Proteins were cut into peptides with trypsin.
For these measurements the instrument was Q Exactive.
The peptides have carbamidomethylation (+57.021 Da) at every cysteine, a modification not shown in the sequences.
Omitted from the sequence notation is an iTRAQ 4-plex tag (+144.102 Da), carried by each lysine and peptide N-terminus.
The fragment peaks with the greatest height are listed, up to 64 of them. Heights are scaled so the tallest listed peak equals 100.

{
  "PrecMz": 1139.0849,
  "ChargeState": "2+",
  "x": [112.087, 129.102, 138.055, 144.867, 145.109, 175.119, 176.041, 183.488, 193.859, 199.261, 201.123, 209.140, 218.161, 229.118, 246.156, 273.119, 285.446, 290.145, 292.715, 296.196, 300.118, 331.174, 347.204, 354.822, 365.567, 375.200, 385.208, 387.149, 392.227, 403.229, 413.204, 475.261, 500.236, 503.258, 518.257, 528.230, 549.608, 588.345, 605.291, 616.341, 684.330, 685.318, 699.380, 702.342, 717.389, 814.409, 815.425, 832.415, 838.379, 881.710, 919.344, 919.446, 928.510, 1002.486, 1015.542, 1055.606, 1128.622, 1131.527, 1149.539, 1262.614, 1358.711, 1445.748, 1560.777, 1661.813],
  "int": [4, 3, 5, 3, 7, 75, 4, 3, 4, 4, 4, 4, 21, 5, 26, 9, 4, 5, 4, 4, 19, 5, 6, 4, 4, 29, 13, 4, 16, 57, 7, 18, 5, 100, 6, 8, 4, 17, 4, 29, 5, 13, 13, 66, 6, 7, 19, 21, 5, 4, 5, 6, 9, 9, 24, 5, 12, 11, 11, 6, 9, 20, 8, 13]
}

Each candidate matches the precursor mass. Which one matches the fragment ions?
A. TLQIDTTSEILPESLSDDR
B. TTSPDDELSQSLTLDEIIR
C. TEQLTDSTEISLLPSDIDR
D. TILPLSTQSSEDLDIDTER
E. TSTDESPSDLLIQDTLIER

TEQLTDSTEISLLPSDIDR, labeled C. Matched b and y fragment ions: 4 for A, 3 for B, 23 for C, 2 for D and 2 for E.

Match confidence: 99%
Peak identities:
503.258 b3
175.119 y1
702.342 y6
403.229 y3
375.200 b2
616.341 b4
246.156 b1
1015.542 y9
832.415 b6
218.161 a1
1445.748 y13
300.118 internal PSD
815.425 y7
475.261 a3
588.345 a4
685.318 y6-NH3
699.380 b5-H2O
1661.813 y15
1128.622 y10
1131.527 b9-H2O
1149.539 b9
1358.711 y12
928.510 y8
1002.486 b8-H2O
273.119 y2-NH3
528.230 internal PSDID
1560.777 y14
413.204 internal LPSD
814.409 b6-H2O
145.109 tag ion
347.204 a2
919.446 b7
518.257 y4
717.389 b5
1262.614 b10
684.330 y6-H2O
229.118 internal DI
290.145 y2
605.291 y5
112.087 imm(R-NH3)
201.123 internal IS